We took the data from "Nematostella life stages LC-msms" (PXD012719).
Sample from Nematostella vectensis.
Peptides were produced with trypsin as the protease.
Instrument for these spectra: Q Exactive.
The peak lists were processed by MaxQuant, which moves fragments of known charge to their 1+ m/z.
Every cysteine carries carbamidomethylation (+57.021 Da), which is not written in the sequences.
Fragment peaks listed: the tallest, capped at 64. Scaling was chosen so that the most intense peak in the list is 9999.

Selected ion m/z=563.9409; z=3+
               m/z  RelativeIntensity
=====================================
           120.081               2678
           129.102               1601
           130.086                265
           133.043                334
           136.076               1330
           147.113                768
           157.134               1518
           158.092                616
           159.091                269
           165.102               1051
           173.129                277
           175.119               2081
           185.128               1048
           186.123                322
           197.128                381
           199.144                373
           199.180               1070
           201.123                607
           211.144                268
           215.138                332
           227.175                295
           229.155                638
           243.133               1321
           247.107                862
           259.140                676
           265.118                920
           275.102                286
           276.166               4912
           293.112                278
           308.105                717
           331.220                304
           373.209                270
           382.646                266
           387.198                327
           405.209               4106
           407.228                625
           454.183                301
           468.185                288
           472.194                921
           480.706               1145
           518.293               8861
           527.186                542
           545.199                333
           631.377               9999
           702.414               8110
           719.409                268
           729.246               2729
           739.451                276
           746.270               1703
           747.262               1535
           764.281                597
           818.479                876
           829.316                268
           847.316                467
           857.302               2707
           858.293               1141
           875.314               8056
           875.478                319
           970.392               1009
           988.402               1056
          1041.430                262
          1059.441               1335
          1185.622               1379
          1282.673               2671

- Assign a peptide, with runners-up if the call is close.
  EYDHSDQIALLETR (99%)

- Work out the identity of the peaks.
  y1 +R 175.119, y2 +T 276.166, y3 +E 405.209, y4 +L 518.293, y5 +L 631.377, y6 +A 702.414, y11 1282.673, b2 +EY 293.112, b4 +DH 545.199, b6 +SD 747.262, b7 +Q 875.314, b8 +I 988.402, b9 +A 1059.441, y1-17 158.092, y2-17 259.140, y3-18 387.198, b2-18 275.102, b4-18 527.186, b6-18 729.246, b7-18 857.302, b7-17 858.293, b8-18 970.392, b9-18 1041.430, a2 265.118, a7 847.316, int IA-28 157.134, int IA 185.128, int LL-28 199.180, int LE-28 215.138, int LL 227.175, int LE 243.133, int HSDQ 468.185, Imm-Y 136.076

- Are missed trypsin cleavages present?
  Count: 0.

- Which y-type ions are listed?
  y1, y2, y3, y4, y5, y6 and y11.